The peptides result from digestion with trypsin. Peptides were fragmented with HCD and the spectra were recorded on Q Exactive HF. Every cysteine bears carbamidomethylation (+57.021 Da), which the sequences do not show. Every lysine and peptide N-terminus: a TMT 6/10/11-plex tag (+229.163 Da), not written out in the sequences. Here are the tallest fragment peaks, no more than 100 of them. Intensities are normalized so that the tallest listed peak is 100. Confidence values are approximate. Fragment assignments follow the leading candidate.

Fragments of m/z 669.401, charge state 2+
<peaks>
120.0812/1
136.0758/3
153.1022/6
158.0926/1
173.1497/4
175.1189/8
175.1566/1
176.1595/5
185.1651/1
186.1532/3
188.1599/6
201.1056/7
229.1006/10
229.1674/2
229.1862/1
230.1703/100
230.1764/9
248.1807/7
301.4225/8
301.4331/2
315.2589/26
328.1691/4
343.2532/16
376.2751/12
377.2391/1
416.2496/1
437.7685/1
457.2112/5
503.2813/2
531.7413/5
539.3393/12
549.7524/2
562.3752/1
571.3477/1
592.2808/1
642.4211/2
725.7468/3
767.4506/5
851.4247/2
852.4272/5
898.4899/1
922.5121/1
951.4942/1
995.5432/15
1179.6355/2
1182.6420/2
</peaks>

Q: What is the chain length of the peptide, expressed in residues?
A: It contains 7 residues.

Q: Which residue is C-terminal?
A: Lysine, symbol K.

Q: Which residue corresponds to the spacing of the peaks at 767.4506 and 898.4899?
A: The observed gap, 131.0393, agrees with the residue mass of methionine (M), 131.0405.

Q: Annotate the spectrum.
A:
  376.2751 y1
  539.3393 y2
  767.4506 y4
  898.4899 y5
  995.5432 y6
  343.2532 b1
  571.3477 b3
  315.2589 a1
  328.1691 int(PMV)
  457.2112 int(PMVE)
  136.0758 imm(Y)
  230.1703 intact tag

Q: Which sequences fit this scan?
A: IPMVEYK (98%)

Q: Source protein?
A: Signal-induced proliferation-associated 1-like protein 2 (Sipa1l2, Q80TE4), residues 1041 to 1047.

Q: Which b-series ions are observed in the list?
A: b1 and b3.

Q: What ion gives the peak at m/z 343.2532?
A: Peak m/z 343.2532 -> b1: the first residue (I), charge 1+.

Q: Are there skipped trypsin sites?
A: It has none.